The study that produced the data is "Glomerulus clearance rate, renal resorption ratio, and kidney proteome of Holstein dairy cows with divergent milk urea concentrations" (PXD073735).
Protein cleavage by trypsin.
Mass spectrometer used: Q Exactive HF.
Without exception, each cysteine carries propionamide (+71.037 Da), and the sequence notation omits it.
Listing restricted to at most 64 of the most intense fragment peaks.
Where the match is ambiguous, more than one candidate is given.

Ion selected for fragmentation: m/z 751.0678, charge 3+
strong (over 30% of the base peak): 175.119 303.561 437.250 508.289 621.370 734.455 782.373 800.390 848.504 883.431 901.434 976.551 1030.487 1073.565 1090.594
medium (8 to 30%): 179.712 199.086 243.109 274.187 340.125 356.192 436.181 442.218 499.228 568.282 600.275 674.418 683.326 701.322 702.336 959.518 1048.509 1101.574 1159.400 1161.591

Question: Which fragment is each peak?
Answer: 175.119 [y_1], 274.187 [y_2], 437.250 [y_3], 508.289 [y_4], 621.370 [y_5], 734.455 [y_6], 848.504 [y_7], 976.551 [y_8], 1090.594 [y_9], 499.228 [b_4], 600.275 [b_5], 701.322 [b_6], 800.390 [b_7], 901.434 [b_8], 1048.509 [b_9], 1161.591 [b_10], 959.518 [y_8-NH3], 1073.565 [y_9-NH3], 782.373 [b_7-H2O], 883.431 [b_8-H2O], 442.218 [b_8-H2O^2], 1030.487 [b_9-H2O], 243.109 [NQ internal], 356.192 [INQ internal]

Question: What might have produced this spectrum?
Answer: DVFHTTVTFINQNLLAYVR, 99%

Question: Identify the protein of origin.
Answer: BH3-interacting domain death agonist (BID, F6QP63), residues 199 to 217.

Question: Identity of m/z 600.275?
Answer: m/z 600.275: b_5, the first 5 residues (DVFHT), charge 1+.

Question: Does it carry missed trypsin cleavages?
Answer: The peptide contains none.